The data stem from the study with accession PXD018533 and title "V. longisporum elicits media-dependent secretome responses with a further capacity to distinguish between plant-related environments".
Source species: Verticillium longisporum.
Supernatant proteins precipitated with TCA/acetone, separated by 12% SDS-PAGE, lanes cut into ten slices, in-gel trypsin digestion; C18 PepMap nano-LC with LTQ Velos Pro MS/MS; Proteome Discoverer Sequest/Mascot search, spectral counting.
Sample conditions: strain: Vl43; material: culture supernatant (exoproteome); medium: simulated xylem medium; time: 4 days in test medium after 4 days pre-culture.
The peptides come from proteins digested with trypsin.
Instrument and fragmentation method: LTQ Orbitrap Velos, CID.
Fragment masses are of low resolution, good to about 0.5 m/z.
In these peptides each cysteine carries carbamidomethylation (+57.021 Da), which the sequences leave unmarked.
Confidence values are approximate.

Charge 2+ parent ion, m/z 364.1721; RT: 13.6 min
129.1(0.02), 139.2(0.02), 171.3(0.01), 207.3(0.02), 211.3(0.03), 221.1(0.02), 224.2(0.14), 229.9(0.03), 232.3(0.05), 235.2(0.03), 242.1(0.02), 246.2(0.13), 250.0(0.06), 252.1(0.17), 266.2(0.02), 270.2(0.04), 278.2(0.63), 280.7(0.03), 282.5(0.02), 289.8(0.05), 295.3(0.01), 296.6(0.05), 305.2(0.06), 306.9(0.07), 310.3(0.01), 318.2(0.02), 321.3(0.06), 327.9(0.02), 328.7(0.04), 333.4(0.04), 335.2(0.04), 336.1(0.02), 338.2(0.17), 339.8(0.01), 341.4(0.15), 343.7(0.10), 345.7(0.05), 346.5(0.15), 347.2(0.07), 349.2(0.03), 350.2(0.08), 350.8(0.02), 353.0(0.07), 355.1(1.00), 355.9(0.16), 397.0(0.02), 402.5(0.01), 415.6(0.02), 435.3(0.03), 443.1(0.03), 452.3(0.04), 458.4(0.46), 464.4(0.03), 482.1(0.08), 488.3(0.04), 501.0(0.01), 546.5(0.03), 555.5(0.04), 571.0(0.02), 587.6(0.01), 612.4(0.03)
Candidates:
1. DGPPDAR (confidence 80%)
Measured neutral mass: 726.330 Da
Peak labels:
mz,ion
355.1,p-H2O 2+
278.2,y5 2+
458.4,y4
252.1,b3-H2O
246.2,y2
482.1,b5
555.5,y5
270.2,b3
349.2,b4-H2O
612.4,y6
242.1,a3